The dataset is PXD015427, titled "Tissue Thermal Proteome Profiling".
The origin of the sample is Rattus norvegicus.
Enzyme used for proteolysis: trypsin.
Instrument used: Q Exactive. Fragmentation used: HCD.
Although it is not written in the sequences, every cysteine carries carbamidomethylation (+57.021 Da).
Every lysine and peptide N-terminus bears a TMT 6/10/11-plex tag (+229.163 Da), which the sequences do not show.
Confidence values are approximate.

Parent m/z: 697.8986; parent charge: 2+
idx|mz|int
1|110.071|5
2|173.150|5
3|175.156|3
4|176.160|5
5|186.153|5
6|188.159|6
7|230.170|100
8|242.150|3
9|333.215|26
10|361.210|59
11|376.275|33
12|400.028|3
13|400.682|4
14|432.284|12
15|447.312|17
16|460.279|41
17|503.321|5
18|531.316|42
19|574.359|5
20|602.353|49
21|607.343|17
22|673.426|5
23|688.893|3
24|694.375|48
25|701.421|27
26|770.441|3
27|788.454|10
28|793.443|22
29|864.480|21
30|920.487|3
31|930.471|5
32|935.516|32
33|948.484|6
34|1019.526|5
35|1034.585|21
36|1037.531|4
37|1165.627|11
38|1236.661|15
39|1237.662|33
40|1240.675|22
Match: MVAAVSCAK - 99%
Share of listed intensity explained: 84%; Cleavages seen: 8 of 8; Protein: Methylcrotonoyl-CoA carboxylase beta chain, mitochondrial (Mccc2, Q5XIT9); Position in protein: 425-433; Organism: Rattus norvegicus; Order not fixed by the main ion series: none
What each peak is: y1+ = 376.275, y2+ = 447.312, y3+ = 607.343, y4+ = 694.375, y5+ = 793.443, y6+ = 864.480, y7+ = 935.516, y8+ = 1034.585, b1+ = 361.210, b2+ = 460.279, b3+ = 531.316, b4+ = 602.353, b5+ = 701.421, b6+ = 788.454, b7+ = 948.484, b8+ = 1019.526, b6-H2O+ = 770.441, b7-H2O+ = 930.471, a1+ = 333.215, a2+ = 432.284, a3+ = 503.321, a4+ = 574.359, a5+ = 673.426, a7+ = 920.487, p-H2O++ = 688.893, internal VAA = 242.150, tag ion = 230.170